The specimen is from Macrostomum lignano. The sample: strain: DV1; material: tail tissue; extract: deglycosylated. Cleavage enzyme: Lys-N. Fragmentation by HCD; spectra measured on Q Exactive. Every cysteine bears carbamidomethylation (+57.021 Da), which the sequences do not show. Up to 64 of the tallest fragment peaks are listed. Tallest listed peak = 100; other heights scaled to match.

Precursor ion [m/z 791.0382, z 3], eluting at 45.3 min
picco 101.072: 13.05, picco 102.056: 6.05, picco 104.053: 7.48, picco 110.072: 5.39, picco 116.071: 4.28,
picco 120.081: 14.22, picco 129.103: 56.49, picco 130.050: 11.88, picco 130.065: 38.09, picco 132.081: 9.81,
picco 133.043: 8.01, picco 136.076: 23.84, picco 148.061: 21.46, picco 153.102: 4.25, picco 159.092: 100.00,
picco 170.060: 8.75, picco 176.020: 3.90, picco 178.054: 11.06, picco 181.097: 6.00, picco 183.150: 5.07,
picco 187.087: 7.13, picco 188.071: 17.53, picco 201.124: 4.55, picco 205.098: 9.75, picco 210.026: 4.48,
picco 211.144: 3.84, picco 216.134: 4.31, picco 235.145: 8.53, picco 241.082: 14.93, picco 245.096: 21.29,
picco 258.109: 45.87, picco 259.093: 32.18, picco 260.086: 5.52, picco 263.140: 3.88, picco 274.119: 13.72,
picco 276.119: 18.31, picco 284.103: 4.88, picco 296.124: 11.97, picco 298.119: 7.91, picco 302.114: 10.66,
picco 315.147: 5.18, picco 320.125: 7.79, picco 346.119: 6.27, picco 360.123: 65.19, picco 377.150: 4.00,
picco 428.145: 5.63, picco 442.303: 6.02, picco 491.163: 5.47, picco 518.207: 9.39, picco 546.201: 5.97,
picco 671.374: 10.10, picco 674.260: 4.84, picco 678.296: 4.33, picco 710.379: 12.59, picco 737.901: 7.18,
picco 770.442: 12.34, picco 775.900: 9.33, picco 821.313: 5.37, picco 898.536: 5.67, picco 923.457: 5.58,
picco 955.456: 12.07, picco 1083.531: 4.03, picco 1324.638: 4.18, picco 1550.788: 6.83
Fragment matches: 148.06 y1+ +E, 276.12 y2+ +Q, 821.31 y6+, 216.13 b2+ +KS, 442.30 b4+ +LL, 671.37 b6+ +ND, 770.44 b7+ +V, 898.54 b8+ +K, 710.38 b13++, 1550.79 b14+ +M, 775.90 b14++, 955.46 b17++ +PM[+15.9949]D, 130.05 y1-H2O+, 258.11 y2-H2O+, 259.09 y2-NH3+, 201.12 int. SL, 235.15 int. YV-CO, 245.10 int. PM[+15.9949], 260.09 int. SGD, 263.14 int. YV, 274.12 int. DW-CO, 302.11 int. DW, 315.15 int. WQ, 360.12 int. PM[+15.9949]D, 491.16 int. DMPM[+15.9949], 546.20 int. PM[+15.9949]DW, 674.26 int. PM[+15.9949]DWQ, 101.07 imm. Q, 102.06 imm. E, 104.05 imm. M, 136.08 imm. Y, 159.09 imm. W
Peptide candidates:
* KSLLNDVKYVSGDMPM[+15.9949]DWQE | 0.98
Mods: oxidation on M16 | Formula: C103H159N25O35S2 | Cleavages seen: 10 of 19 | Order not fixed by the main ion series: K1-S2, N5-D6, Y9-D13, P15-D17